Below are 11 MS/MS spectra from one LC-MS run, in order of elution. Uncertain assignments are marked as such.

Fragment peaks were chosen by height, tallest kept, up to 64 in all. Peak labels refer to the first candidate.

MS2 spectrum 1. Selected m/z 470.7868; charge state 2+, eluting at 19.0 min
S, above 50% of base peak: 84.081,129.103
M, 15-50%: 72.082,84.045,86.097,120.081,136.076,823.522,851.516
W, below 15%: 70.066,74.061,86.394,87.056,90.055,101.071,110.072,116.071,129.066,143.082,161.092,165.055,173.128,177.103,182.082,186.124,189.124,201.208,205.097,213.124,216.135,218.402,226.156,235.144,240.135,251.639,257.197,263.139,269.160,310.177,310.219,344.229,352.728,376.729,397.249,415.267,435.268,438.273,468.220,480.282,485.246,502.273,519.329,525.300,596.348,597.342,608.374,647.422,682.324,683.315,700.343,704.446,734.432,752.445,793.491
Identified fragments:
90.06,y1 +A
189.12,y2 +V
480.28,y4 +KY
608.37,y5 +K
793.49,y7 +GK
397.25,y7²⁺
205.10,b2 +FG
752.45,b6
376.73,b6²⁺
851.52,b7 +V
734.43,b6-H2O
177.10,a2
823.52,a7
519.33,internal KKYV
72.08,imm. V
84.08,imm. K-NH3
120.08,imm. F
136.08,imm. Y
Ranking:
  FGKKKYVA	90%
Mass error: +5.2 ppm; Matched intensity: 42%; Cleavages seen: 6 of 7

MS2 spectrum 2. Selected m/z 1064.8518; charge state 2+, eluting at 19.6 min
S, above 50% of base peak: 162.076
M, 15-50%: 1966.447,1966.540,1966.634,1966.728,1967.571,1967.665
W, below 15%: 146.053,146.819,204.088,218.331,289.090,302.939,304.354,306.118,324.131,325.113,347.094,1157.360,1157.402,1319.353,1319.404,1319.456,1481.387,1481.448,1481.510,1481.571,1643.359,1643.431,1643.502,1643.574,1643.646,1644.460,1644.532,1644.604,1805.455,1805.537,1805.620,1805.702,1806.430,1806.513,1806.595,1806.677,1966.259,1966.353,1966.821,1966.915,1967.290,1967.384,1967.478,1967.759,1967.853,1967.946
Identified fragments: -
Ranking: unidentified

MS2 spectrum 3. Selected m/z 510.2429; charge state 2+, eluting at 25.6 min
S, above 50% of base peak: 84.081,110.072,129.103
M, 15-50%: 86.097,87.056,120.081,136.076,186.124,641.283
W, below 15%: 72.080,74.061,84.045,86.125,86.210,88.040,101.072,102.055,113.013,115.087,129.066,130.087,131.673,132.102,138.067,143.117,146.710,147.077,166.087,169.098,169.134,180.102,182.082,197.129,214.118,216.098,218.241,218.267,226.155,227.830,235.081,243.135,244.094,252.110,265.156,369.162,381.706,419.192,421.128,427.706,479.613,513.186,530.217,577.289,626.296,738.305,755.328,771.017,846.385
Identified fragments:
166.09,y1 +F
265.16,y2 +V
252.11,b2 +HN
513.19,b4 +M[+15.9949]N
641.28,b5 +K
755.33,b6 +N
427.71,b7²⁺ +V
235.08,b2-NH3
577.29,b5-CH4SO
738.31,b6-NH3
369.16,b6-H2O²⁺
419.19,b7-NH3²⁺
72.08,imm. V
84.08,imm. K-NH3
87.06,imm. N
110.07,imm. H
120.08,imm. F
Ranking:
  HNM[+15.9949]NKNVF	80%

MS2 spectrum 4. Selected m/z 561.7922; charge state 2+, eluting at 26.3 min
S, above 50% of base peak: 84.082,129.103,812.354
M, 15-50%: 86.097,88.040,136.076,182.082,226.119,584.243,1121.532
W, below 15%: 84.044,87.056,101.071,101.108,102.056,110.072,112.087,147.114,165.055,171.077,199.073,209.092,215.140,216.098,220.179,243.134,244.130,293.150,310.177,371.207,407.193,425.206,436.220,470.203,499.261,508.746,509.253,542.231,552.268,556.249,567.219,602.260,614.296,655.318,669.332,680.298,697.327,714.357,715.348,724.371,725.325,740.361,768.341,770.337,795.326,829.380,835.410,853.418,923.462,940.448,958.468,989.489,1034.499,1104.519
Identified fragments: -
Ranking: none found

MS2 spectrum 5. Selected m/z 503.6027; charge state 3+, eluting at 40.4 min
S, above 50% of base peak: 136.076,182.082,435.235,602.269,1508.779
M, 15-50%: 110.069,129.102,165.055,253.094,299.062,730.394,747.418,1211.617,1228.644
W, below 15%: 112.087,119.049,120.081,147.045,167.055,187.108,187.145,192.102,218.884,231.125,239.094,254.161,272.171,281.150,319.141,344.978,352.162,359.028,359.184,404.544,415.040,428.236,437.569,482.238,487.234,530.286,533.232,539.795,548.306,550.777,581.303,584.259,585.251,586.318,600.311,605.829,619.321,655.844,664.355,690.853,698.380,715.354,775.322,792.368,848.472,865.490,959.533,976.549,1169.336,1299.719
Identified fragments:
182.08,y1 +Y
281.15,y2 +V
533.23,y4 +HD
690.85,y11²⁺
747.42,b6
848.47,b7 +T
976.55,b8 +K
1228.64,b10 +HD
664.36,b11²⁺ +V
730.39,b6-NH3
959.53,b8-NH3
548.31,b9-H2O²⁺
1211.62,b10-NH3
605.83,b10-H2O²⁺
655.84,b11-NH3²⁺
1508.78,prec
352.16,internal HDV
482.24,internal DTKH
110.07,imm. H
112.09,imm. R-NH3
120.08,imm. F
136.08,imm. Y
Ranking:
  KSRLFDTKHDVY	95%
Mass error: +5.3 ppm; Matched intensity: 42%; Cleavages seen: 6 of 11

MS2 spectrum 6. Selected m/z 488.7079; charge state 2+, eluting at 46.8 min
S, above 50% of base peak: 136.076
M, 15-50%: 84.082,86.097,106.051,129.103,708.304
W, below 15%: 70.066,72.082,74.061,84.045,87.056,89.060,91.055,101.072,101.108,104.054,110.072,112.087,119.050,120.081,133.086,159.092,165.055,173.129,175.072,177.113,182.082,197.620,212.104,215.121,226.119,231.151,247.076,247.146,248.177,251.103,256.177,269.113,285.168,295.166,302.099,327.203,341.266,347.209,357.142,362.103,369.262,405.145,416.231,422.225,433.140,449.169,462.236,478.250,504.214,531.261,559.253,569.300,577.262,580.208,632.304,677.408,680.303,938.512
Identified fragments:
106.05,y1 +S
269.11,y2 +Y
347.21,b3 +KFA
462.24,b4 +D
577.26,b5 +D
708.30,b6 +M
251.10,y2-H2O
559.25,b5-H2O
101.11,a1
248.18,a2
247.08,internal DM
302.10,internal ADD
362.10,internal DDM
433.14,internal ADDM
449.17,internal FADD
84.08,imm. K-NH3
104.05,imm. M
120.08,imm. F
136.08,imm. Y
Ranking:
  KFADDMYS	95%
Mass error: +0.5 ppm; Matched intensity: 57%; Cleavages seen: 5 of 7

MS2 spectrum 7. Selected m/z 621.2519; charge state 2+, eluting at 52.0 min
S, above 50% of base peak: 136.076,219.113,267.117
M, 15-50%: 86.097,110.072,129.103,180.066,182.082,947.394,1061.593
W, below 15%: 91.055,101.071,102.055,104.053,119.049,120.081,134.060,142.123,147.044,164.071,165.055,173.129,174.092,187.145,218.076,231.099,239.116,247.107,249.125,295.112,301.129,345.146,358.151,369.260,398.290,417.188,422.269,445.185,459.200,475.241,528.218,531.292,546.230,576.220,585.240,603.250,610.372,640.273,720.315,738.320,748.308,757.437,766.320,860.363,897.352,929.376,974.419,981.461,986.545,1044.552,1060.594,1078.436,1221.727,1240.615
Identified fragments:
182.08,y1 +Y
345.15,y2 +Y
640.27,y5 +HTG
860.36,y7 +GY
947.39,y8 +S
1078.44,y9 +M
295.11,b2 +YM
897.35,b8
164.07,y1-H2O
929.38,y8-H2O
267.12,a2
358.15,internal GYH
445.19,internal SGYH
459.20,internal GYHT
104.05,imm. M
110.07,imm. H
136.08,imm. Y
Ranking:
  YMSGYHTGYY	98%
Mass error: +2.7 ppm; Matched intensity: 42%; Cleavages seen: 6 of 9

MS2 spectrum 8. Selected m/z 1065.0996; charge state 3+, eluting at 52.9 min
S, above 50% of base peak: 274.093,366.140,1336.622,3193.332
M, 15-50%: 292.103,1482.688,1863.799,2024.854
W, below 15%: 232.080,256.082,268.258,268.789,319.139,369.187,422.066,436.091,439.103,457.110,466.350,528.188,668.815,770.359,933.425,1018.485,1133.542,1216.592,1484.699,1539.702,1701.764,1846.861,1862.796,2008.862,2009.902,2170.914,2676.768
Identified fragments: -
Ranking: unassigned

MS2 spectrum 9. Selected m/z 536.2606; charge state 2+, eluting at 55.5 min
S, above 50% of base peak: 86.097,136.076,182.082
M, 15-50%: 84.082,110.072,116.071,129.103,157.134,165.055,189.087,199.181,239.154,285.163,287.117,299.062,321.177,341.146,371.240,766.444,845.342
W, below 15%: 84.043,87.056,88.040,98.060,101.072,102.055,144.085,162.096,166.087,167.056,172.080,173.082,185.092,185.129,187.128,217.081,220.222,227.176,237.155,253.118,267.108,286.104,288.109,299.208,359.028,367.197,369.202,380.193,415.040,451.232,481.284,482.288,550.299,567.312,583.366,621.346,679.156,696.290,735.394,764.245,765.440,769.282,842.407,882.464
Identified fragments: -
Ranking: unidentified

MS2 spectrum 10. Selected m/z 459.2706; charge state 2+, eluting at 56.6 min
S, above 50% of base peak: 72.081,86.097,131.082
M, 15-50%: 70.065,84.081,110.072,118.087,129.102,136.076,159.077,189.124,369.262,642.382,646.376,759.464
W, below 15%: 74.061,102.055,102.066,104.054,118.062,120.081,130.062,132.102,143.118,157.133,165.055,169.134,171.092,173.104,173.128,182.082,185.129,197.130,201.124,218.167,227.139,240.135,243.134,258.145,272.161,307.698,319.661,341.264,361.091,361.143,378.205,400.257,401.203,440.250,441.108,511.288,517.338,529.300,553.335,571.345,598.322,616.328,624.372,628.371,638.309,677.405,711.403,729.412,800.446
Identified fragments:
118.09,y1 +V
189.12,y2 +A
517.34,y5 +KSL
646.38,y6 +E
759.46,y7 +L
159.08,b2 +SA
272.16,b3 +L
401.20,b4 +E
529.30,b5 +K
616.33,b6 +S
729.41,b7 +L
800.45,b8 +A
628.37,y6-H2O
511.29,b5-H2O
598.32,b6-H2O
711.40,b7-H2O
131.08,a2
157.13,internal AL-CO
173.13,internal SL-CO
185.13,internal AL
201.12,internal SL
240.14,internal EK-H2O
243.13,internal LE
258.15,internal EK
400.26,internal KSLA
72.08,imm. V
84.08,imm. K-NH3
86.10,imm. L/I
102.06,imm. E
Ranking:
  SALEKSLAV	85%
  SAIEKSIGI	10%
Mass error: +4.0 ppm; Matched intensity: 63%; Cleavages seen: 7 of 8

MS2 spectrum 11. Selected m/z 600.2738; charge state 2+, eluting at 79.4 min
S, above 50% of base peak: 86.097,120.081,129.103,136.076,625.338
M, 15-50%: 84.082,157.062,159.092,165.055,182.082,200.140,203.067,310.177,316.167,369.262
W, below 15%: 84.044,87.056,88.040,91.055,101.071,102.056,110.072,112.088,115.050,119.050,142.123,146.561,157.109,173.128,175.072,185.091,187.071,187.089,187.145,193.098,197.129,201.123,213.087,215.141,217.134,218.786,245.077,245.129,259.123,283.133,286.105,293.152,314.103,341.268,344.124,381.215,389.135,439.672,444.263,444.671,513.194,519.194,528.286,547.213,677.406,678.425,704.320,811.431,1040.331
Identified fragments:
182.08,y1 +Y
310.18,y2 +K
381.22,y3 +A
528.29,y4 +F
625.34,y5 +P
203.07,b2 +SD
389.14,b4 +EG
293.15,y2-NH3
314.10,b3-H2O
175.07,a2
187.07,internal EG
200.14,internal AK
217.13,internal PF-CO
245.08,internal DE
245.13,internal PF
316.17,internal PFA
444.26,internal PFAK
84.04,imm. E-H2O
84.08,imm. K-NH3
88.04,imm. D
102.06,imm. E
120.08,imm. F
136.08,imm. Y
159.09,imm. W
Ranking:
  SDEGWPFAKY	99%
Mass error: +3.0 ppm; Matched intensity: 57%; Cleavages seen: 7 of 9

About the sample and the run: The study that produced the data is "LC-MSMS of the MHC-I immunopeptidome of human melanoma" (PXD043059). The analysed material came from Homo sapiens. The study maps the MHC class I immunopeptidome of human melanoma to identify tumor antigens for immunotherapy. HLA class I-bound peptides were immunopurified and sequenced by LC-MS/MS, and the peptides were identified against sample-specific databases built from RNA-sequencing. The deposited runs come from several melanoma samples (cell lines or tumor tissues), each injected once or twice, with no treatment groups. Tissue or cell lysis in CHAPS buffer, MHC I immunoprecipitation with W6/32 antibody beads, acid elution, C18 stage-tip peptide isolation; nanoLC-MS/MS on Orbitrap (Q Exactive HF / HF-X), positive mode, data-dependent acquisition. Conditions of this sample: extract: MHC class I immunoprecipitated peptides. A protease was not used on the sample before the peptides were measured.